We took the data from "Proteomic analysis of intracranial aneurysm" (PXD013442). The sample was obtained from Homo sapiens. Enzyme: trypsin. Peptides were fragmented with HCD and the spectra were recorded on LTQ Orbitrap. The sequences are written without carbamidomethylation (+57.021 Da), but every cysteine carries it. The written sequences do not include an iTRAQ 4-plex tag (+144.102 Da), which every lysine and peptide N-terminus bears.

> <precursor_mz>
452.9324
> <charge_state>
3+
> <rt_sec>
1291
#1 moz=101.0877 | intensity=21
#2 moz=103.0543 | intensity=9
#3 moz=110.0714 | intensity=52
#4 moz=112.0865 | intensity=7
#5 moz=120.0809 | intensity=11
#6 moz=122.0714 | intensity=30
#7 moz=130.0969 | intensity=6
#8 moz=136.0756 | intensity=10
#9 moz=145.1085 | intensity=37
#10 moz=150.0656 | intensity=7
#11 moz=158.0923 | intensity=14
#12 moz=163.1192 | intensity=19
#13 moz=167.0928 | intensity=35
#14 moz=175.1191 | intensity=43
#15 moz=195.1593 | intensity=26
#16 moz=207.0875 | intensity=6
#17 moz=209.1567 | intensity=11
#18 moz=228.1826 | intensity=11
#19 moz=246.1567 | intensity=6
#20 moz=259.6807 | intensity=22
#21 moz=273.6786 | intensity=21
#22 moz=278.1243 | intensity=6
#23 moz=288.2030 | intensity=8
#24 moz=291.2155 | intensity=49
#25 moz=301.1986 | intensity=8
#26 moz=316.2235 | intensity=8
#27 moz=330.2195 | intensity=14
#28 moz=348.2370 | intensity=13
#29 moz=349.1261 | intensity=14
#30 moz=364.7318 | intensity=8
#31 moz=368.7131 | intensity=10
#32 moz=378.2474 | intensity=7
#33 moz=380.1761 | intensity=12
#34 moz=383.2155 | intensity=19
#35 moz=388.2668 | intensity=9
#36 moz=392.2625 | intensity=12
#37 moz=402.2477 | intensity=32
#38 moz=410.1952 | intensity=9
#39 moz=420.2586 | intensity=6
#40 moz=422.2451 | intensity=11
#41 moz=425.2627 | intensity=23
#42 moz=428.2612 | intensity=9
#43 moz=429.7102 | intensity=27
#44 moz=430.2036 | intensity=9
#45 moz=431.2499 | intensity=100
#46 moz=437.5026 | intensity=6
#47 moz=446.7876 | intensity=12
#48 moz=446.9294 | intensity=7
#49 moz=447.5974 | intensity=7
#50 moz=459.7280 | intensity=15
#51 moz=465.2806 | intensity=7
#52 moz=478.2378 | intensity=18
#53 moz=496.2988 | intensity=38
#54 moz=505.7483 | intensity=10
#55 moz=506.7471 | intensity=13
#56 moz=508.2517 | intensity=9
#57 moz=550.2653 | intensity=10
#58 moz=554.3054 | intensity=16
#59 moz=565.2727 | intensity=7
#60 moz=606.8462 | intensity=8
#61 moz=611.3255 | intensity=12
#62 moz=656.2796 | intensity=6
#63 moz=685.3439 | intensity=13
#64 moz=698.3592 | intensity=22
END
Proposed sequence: KELSDIAHR (almost certain, 99%)
Modified residues: only the fixed ones; Molecular formula: C53[13C]6H101N17[15N]2O17; Monoisotopic mass: 1355.7765 Da; Precursor error: -0.8 ppm; Intensity explained: 40%; Bond coverage: 7 of 8; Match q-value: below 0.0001; Organism: Homo sapiens; Observed mass: 1355.775 Da
Fragment matches: 431.2499 [b5^2] | 110.0714 [H immonium] | 175.1191 [y1] | 496.2988 [y4] | 145.1085 [intact tag] | 698.3592 [y6] | 273.6786 [b2^2] | 383.2155 [y3] | 158.0923 [y1-NH3] | 330.2195 [b3^2] | 611.3255 [y5] | 422.2451 [b5-H2O^2] | 209.1567 [b1^2] | 364.7318 [b4-H2O^2] | 446.9294 [parent-H2O^3] | 112.0865 [R-NH3 immonium]